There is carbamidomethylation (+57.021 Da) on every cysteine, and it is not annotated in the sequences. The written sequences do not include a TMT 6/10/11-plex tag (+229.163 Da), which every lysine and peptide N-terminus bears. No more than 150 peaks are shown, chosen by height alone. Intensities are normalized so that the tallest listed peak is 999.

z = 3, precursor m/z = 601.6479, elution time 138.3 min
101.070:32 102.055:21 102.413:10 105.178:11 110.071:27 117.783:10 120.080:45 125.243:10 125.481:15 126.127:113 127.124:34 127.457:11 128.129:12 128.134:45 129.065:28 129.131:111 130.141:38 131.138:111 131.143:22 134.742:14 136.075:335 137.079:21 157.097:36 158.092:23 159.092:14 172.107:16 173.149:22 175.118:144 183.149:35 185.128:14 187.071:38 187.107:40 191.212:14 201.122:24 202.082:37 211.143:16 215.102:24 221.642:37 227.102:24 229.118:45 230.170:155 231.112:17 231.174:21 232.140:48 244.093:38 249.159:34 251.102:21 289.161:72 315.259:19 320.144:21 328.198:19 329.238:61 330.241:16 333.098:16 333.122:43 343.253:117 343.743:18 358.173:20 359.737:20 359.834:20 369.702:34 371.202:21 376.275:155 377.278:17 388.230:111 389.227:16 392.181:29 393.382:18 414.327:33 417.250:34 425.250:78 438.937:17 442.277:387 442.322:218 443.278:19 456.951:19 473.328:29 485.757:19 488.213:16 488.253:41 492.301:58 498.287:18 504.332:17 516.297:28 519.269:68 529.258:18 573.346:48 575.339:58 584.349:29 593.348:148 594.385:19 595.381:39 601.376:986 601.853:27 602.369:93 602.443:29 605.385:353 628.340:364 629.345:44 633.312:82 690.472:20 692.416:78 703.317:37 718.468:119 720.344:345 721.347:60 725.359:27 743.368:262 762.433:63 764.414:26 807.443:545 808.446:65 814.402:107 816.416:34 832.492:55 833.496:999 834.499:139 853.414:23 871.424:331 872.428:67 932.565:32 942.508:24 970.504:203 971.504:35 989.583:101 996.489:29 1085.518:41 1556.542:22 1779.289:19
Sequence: VYTVDYLSNMVGGR
Probability correct: 99%
Formula: C77[13C]4H128N19[15N]O24S | Monoisotopic mass: 1801.9236 Da | Intensity explained: 33% | Bond coverage: 13 of 13 | Residues whose order the peaks leave open: none
Peak annotations:
126.13 reporter ion
127.12 reporter ion
128.13 reporter ion
128.13 reporter ion
129.13 reporter ion
130.14 reporter ion
131.14 reporter ion
131.14 reporter ion
136.08 imm(Y)
137.08 imm(Y) M+1
158.09 y1-NH3
175.12 y1
230.17 whole tag
231.17 whole tag M+1
232.14 y2
289.16 y3
329.24 b1
330.24 b1 M+1
333.12 internal SNM
371.20 y4-NH3
388.23 y4
392.18 internal DYL
492.30 b2
519.27 y5
575.34 b3-H2O
593.35 b3
633.31 y6
692.42 b4
703.32 y7-NH3
720.34 y7
721.35 y7 M+1
807.44 b5
808.45 b5 M+1
942.51 a6
970.50 b6
971.50 b6 M+1
996.49 y9

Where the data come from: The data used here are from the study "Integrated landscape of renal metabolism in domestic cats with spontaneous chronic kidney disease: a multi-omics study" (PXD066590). The biological material was derived from Felis catus. The enzyme used for digestion was trypsin. Data acquired on Orbitrap Fusion Lumos.